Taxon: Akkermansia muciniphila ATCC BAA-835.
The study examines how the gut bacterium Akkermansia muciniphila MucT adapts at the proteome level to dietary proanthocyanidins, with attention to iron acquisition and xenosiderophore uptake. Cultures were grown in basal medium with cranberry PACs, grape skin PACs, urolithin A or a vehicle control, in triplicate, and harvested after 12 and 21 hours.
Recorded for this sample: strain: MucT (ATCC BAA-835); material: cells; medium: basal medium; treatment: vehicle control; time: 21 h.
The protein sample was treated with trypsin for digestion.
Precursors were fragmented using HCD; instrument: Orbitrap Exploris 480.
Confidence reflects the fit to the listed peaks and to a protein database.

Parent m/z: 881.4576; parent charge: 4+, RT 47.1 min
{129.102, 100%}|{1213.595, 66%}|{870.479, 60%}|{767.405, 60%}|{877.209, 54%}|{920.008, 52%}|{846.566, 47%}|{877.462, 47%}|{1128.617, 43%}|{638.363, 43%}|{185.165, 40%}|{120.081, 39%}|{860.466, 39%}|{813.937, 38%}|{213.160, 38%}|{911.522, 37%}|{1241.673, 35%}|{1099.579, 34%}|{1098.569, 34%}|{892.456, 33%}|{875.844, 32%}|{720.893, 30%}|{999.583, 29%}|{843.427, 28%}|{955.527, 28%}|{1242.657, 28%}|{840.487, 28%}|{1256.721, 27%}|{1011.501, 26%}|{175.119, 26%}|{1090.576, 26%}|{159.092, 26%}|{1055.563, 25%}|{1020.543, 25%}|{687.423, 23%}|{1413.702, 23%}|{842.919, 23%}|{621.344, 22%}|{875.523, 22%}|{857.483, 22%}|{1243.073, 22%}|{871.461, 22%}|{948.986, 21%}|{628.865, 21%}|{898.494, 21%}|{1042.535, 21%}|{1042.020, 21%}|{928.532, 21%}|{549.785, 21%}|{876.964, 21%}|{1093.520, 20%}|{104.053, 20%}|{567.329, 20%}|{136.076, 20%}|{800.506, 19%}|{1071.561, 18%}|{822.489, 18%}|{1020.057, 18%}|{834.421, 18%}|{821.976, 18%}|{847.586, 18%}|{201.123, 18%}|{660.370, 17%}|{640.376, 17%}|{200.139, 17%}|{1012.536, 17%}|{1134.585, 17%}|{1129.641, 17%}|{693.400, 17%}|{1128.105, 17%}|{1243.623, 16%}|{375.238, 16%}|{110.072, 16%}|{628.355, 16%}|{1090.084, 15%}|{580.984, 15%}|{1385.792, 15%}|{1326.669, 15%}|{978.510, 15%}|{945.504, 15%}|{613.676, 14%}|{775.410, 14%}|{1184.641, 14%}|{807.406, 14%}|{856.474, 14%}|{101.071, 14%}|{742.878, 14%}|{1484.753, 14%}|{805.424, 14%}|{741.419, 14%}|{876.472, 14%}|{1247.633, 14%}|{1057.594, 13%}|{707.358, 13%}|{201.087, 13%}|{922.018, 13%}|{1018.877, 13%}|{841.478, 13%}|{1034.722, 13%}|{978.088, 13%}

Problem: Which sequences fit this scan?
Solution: KAGNVGLTVAKTDGQWLVAEASLDSMLEAYTKR (probable)

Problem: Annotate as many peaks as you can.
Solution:
101.071 → imm. Q
104.053 → imm. M
120.081 → b3-H2O^2
136.076 → imm. Y
159.092 → imm. W
175.119 → y1
185.165 → internal LV-CO
200.139 → b2
201.087 → internal AE
201.123 → internal TV
213.160 → internal LV
549.785 → y9^2
567.329 → y4
613.676 → b18^3
621.344 → y5-NH3
628.355 → b13^2
638.363 → y5
640.376 → b7
707.358 → y12^2
720.893 → b15^2
741.419 → b8
742.878 → y13^2
767.405 → y6
805.424 → b16-NH3^2
807.406 → y14^2
813.937 → b16^2
822.489 → b9-H2O
840.487 → b9
842.919 → y15^2
843.427 → y15^2+i
870.479 → b17^2
876.964 → parent-H2O^4
877.209 → parent-NH3^4
877.462 → parent-NH3^4+i
892.456 → y16^2
911.522 → b10
920.008 → b18^2
948.986 → y17^2
955.527 → b19^2
1020.057 → b20^2
1042.020 → y18^2
1055.563 → b21^2
1090.084 → b22-H2O^2
1090.576 → b22-NH3^2
1098.569 → y9
1099.579 → y9+i
1134.585 → y20^2
1213.595 → y10
1247.633 → b25-H2O^2
1326.669 → y11
1413.702 → y12
1484.753 → y13